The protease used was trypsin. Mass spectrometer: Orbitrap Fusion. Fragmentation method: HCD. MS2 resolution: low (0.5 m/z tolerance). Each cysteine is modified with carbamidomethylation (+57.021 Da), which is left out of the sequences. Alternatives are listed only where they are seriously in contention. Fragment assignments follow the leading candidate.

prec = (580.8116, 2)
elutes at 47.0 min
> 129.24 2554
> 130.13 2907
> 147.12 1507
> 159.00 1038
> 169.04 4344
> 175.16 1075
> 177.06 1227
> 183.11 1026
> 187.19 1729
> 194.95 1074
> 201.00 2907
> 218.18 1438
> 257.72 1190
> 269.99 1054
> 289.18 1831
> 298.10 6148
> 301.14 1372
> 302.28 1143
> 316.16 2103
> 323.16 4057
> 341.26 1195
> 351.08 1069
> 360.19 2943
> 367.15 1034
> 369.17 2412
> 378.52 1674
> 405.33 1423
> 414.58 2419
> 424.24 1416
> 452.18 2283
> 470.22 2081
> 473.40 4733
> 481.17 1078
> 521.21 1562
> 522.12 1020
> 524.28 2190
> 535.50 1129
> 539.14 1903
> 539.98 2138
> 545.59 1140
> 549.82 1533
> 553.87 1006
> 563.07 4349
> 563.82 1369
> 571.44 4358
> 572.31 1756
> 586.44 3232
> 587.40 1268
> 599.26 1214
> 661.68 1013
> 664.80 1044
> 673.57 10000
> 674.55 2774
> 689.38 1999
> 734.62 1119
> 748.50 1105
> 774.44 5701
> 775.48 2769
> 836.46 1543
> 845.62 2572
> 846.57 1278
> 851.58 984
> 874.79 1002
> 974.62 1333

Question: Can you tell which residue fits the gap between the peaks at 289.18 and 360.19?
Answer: The interval measures 71.01 and matches alanine (A), residue mass 71.04.

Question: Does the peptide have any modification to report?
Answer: None.

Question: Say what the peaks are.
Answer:
ion	m/z
y1 +K	147.12
y2 +A	218.18
y3 +A	289.18
y4 +A	360.19
y5 +L	473.40
y6 +L	586.44
y7 +S	673.57
y8 +T	774.44
y9 +A	845.62
y10 +E	974.62
b2 +EG	187.19
b3 +E	316.16
y1-H2O	129.24
y1-NH3	130.13
b2-H2O	169.04
b3-H2O	298.10
b4-H2O	369.17
b5-H2O	470.22
a2	159.00
p-H2O++	571.44
y6 isotope	587.40
y7 isotope	674.55
y8 isotope	775.48
y9 isotope	846.57

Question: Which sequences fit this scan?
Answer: EGEATSLLAAAK [99%]

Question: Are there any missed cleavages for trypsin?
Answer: Missed sites: 0.